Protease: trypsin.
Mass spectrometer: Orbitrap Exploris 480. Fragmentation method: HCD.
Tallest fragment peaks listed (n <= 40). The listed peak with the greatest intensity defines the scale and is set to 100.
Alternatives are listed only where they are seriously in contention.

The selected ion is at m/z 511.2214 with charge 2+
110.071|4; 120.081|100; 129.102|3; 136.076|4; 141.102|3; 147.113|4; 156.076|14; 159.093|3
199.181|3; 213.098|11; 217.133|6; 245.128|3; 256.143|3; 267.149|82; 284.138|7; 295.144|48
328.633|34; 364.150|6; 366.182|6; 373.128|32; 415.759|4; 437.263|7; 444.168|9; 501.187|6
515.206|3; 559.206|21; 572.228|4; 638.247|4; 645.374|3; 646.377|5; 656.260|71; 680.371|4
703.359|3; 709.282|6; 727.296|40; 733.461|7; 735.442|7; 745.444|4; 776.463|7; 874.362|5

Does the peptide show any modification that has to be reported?
Yes, it carries carbamidomethylation on C6.

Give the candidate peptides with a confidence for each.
{"FFAPWC(cam)GH": "almost certain"}

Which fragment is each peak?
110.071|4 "H immonium"; 120.081|100 "F immonium"; 129.102|3 "none"; 136.076|4 "none"; 141.102|3 "none"; 147.113|4 "none"; 156.076|14 "y1"; 159.093|3 "W immonium"
199.181|3 "none"; 213.098|11 "y2"; 217.133|6 "none"; 245.128|3 "none"; 256.143|3 "internal PW-CO"; 267.149|82 "a2"; 284.138|7 "internal PW"; 295.144|48 "b2"
328.633|34 "y5^2"; 364.150|6 "y6^2"; 366.182|6 "b3"; 373.128|32 "y3"; 415.759|4 "none"; 437.263|7 "none"; 444.168|9 "internal PWC(cam)"; 501.187|6 "internal PWC(cam)G"
515.206|3 "internal APWC(cam)"; 559.206|21 "y4"; 572.228|4 "none"; 638.247|4 "none"; 645.374|3 "none"; 646.377|5 "none"; 656.260|71 "y5"; 680.371|4 "none"
703.359|3 "none"; 709.282|6 "none"; 727.296|40 "y6"; 733.461|7 "none"; 735.442|7 "none"; 745.444|4 "none"; 776.463|7 "none"; 874.362|5 "y7"

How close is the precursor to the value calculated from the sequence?
A theoretical m/z of 511.2211 puts the error at +0.6 ppm.

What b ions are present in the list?
b2 and b3.

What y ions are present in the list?
y1, y2, y3, y4, y5, y6 and y7.